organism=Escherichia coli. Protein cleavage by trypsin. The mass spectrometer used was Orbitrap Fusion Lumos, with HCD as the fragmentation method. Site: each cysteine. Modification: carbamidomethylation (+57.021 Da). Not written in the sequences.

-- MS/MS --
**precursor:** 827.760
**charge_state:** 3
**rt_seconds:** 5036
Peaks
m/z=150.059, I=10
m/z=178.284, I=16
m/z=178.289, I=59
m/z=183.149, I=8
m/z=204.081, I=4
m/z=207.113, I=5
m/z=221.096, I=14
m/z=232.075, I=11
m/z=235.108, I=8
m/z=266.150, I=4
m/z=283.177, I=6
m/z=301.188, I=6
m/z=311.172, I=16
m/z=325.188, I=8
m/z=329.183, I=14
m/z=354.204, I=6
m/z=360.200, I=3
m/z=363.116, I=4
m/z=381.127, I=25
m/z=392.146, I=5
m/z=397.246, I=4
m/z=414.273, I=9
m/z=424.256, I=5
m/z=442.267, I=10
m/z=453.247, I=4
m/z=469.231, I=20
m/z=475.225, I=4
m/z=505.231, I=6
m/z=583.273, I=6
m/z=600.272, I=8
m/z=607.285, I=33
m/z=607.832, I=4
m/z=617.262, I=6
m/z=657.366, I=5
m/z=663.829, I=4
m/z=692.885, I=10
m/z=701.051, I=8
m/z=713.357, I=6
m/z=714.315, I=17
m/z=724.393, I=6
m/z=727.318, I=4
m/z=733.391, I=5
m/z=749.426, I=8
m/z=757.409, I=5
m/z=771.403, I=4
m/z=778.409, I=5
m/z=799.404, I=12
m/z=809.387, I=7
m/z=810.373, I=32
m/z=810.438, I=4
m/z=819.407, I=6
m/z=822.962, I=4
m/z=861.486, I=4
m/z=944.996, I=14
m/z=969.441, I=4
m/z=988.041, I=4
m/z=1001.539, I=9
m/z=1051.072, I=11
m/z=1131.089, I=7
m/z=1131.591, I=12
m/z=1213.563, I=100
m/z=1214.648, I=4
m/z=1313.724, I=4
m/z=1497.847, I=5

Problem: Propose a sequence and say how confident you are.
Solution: SFLGASGLKPQQVALFEDLVCAM - secure

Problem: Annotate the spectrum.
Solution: 381.127 = y3; 221.096 = y2; 944.996 = b18++; 329.183 = internal LGAS; 1131.591 = b21++ iso1; 1051.072 = b20++; 150.059 = y1; 692.885 = b14++; 1001.539 = b19++; 749.426 = b15++; 235.108 = b2; 1131.089 = b21++; 505.231 = internal LFED; 392.146 = internal FED; 207.113 = a2; 733.391 = b8; 657.366 = b13++; 1497.847 = b15; 822.962 = b16++; 607.832 = b12++; 1313.724 = b13; 363.116 = y3-H2O; 861.486 = b9; 453.247 = internal PQQV; 1214.648 = b12

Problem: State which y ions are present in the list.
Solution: y1, y2 and y3.